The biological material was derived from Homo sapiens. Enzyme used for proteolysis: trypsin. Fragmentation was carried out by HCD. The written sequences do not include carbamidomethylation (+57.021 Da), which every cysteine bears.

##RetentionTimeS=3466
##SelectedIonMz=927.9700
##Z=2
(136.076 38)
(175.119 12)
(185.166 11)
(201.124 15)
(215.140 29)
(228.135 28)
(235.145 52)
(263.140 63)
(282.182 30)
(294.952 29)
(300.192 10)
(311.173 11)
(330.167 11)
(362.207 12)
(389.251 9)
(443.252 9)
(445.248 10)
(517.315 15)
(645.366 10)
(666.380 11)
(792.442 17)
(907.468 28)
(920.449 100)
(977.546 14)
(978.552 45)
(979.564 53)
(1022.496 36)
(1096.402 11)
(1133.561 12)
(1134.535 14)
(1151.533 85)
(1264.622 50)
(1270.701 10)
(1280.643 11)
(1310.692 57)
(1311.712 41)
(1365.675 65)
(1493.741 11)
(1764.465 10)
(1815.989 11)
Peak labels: y(1) +R 175.12; y(3) +TL 389.25; y(4) +Q 517.32; y(5) +Q 645.37; y(6) +F 792.44; y(7) +D 907.47; y(8) +D 1022.50; y(9) +E 1151.53; y(10) +L 1264.62; y(11) +T 1365.68; y(12) +Q 1493.74; b(2) +YV 263.14; b(3) +V 362.21; a(2) 235.15; internal TL 215.14; internal VQ 228.14; imm(Y) 136.08
Ranking:
1. YVVQTLEDDFQQTLR - 99%
Modified residues: none
Elemental formula: C82H127N21O28
Precursor error: +5.1 ppm
Explained intensity: 51%
Bond coverage: 12 of 14
Protein: SUMO-interacting motif-containing protein 1 (SIMC1, Q8NDZ2)
Protein's organism: Homo sapiens
Observed mass: 1853.925 Da
Residues the ladder does not order: Y1-V2, T13-L14